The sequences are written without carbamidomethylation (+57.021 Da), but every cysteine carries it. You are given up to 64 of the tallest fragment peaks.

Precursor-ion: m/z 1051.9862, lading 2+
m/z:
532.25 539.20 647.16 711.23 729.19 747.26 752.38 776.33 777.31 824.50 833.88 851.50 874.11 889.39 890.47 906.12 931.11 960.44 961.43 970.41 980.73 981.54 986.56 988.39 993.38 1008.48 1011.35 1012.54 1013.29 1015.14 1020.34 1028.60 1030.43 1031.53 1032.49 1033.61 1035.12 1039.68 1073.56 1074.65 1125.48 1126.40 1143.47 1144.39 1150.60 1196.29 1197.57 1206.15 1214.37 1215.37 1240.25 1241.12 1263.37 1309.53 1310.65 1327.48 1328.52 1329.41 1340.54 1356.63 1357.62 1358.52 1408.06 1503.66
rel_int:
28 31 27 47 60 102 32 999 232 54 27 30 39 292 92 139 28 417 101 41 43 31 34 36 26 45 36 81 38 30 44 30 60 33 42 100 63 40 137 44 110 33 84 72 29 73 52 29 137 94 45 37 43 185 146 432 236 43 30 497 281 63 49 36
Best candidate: EYYGSM[Oxidation]PWLALPFQDNR
How sure: 99%
Modified residues: oxidation on M6 | Chemical formula: C97H135N23O28S | Theoretical neutral mass: 2101.9568 Da | Explained intensity: 78% | Backbone bonds with an ion: 9 of 16 | Protein match: protein-disulfide reductase (KP509_32G016200, A0A8T2QR32) | Residues: 428-444 | Precursor neutral mass: 2101.958 Da
Explained peaks: y4 = 532.25; y6 +PF = 776.33; y7 +L = 889.39; y8 +A = 960.44; y9 +L = 1073.56; y11 +PW = 1356.63; y12 +M[Oxidation] = 1503.66; y12++ = 752.38; y14++ +GS = 824.50; y15++ +Y = 906.12; b6 = 747.26; b8 +PW = 1030.43; b9 +L = 1143.47; b10 +A = 1214.37; b11 +L = 1327.48; b6-H2O = 729.19; b9-H2O = 1125.48; b11-H2O = 1309.53; y6 isotope = 777.31; y7 isotope = 890.47; y8 isotope = 961.43; b8 isotope = 1031.53; y9 isotope = 1074.65; b9-H2O isotope = 1126.40; b9 isotope = 1144.39; b10 isotope = 1215.37; b11-H2O isotope = 1310.65; b11 isotope = 1328.52; y11 isotope = 1357.62

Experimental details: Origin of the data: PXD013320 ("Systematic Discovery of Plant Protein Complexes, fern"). Sample origin: Ceratopteris richardii. Frozen fronds powdered, extracted in Tris/NaCl/NP40 buffer, fractionated by SEC (BioSep SEC-s4000), SP3 bead digestion with trypsin, C18 desalting, Orbitrap Fusion data-dependent CID, 75 min gradient. Sample conditions: run type: fraction series; material: frond extract; extract: native extract, size exclusion chromatography. The protease used was trypsin. Measured on Orbitrap Fusion. The fragment scans are low resolution (about ±0.5 m/z).